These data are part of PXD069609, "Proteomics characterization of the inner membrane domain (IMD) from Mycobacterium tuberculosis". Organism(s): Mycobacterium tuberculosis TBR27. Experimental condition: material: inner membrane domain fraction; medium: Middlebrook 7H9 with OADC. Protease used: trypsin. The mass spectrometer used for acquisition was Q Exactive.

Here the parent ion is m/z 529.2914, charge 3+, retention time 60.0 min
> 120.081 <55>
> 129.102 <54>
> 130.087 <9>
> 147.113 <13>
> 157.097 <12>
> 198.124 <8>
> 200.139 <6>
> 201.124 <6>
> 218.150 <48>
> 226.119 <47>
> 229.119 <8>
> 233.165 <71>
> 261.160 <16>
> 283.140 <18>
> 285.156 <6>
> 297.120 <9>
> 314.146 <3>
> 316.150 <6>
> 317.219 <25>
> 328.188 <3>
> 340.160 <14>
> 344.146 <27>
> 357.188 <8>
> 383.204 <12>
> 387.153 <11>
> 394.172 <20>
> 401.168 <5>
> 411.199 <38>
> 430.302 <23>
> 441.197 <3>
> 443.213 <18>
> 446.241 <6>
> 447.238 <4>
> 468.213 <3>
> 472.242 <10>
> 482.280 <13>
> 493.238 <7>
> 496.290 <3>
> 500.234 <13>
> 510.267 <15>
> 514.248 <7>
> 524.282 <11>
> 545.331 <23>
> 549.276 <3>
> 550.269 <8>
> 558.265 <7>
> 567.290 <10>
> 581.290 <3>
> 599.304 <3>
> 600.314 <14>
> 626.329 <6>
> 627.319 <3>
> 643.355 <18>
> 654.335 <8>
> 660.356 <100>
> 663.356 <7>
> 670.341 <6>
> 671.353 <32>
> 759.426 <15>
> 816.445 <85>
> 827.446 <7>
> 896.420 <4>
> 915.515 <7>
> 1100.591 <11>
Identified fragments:
y1: 147.11
y2: 218.15
y3: 317.22
y4: 430.30
y5: 545.33
y6: 660.36
y7: 759.43
y8: 816.45
y9: 915.52
y12: 1100.59
y14^2: 663.36
b2: 261.16
b6: 600.31
b7: 671.35
b9: 827.45
y1-18: 129.10
y1-17: 130.09
y2-18: 200.14
y2-17: 201.12
a2: 233.17
a7: 643.36
int VG: 157.10
int PQ-28: 198.12
int PQ: 226.12
int DL: 229.12
int PQG: 283.14
int GGAV: 285.16
int QGGA: 314.15
int DLV: 328.19
int PQGG: 340.16
int DDL: 344.15
int GVDD: 387.15
int PQGGA: 411.20
int VDDL: 443.21
int PQGGAV: 510.27
imm. F: 120.08
Best match: LFPQGGAVGVDDLVAK
ID confidence: 0.99
Mods: none | Formula: C72H116N18O22 | Error: +0.8 ppm | Explained intensity: 81% | Protein: Large ribosomal subunit protein uL15 (rplO, P9WHD7) | Position in protein: 85-100 | Organism: Mycobacterium tuberculosis | Neutral mass: 1584.852 Da